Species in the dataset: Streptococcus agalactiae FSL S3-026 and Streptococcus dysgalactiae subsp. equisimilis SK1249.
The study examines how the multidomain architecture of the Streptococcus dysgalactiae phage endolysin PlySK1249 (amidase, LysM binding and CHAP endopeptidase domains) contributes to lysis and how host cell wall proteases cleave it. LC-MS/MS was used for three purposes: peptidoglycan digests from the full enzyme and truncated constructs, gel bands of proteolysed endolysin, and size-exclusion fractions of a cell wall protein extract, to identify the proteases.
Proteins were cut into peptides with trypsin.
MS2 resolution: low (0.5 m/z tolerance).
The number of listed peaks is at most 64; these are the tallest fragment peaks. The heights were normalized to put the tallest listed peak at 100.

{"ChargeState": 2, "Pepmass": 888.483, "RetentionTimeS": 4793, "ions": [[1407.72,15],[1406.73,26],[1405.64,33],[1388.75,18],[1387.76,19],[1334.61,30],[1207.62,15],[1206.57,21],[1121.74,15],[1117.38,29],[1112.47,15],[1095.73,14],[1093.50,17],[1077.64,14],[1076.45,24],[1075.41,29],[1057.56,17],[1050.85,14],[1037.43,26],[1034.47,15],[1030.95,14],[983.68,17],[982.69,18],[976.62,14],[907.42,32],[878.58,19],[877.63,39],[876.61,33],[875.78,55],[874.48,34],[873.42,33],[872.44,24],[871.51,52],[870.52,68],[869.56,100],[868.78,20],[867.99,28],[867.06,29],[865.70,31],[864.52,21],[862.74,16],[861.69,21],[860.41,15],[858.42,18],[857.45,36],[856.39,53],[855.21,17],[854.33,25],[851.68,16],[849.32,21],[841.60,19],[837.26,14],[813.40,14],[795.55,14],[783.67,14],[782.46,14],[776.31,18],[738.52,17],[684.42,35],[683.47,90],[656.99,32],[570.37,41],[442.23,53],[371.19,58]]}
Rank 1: EGM[Oxidation]LSM[Oxidation]LLSVLQAPVR (90%)
Modifications: oxidation on M3 and oxidation on M6 | Formula: C76H134N20O24S2 | Calculated mass: 1774.9321 Da | Cleavages seen: 9 of 15 | Observed mass: 1774.951 Da
Marked peaks: y3 371.19 | y4 442.23 | y5 570.37 | y6 683.47 | y6 isotope 684.42 | b7-H2O 776.31 | y7 782.46 | y14^2+ 795.55 | y8 869.56 | y8 isotope 870.52 | b8 907.42 | y9 982.69 | b10-H2O 1075.41 | b10-H2O isotope 1076.45 | b10 1093.50 | y10 1095.73 | b11 1206.57 | b11 isotope 1207.62 | b12 1334.61 | b13-H2O 1387.76 | b13-H2O isotope 1388.75 | b13 1405.64 | b13 isotope 1406.73